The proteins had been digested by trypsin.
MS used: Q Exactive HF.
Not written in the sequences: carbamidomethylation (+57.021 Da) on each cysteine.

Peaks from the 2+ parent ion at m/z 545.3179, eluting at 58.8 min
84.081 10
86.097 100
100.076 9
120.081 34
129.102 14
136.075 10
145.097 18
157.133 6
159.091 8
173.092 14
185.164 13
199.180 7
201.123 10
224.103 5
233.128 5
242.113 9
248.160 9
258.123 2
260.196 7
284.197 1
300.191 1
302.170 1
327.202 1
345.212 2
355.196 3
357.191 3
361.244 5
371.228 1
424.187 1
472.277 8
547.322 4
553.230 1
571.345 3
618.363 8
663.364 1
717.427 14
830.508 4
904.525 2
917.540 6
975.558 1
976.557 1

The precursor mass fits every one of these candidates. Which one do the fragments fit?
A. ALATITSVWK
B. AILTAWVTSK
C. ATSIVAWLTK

Which one? C, ATSIVAWLTK. Matched b and y ions: 1 for A, 0 for B and 9 for C.

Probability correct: 0.99
What each peak is:
| m/z | ion |
|---|---|
| 84.081 | imm(K-NH3) |
| 86.097 | imm(L/I) |
| 129.102 | y_1-H2O |
| 145.097 | a_2 |
| 159.091 | imm(W) |
| 173.092 | b_2 |
| 201.123 | int. SI |
| 242.113 | b_3-H2O |
| 248.160 | y_2 |
| 258.123 | int. AW |
| 284.197 | int. IVA |
| 300.191 | int. SIV |
| 302.170 | int. TSI |
| 355.196 | b_4-H2O |
| 357.191 | int. VAW |
| 361.244 | y_3 |
| 371.228 | int. SIVA |
| 472.277 | b_5 |
| 547.322 | y_4 |
| 618.363 | y_5 |
| 717.427 | y_6 |
| 830.508 | y_7 |
| 917.540 | y_8 |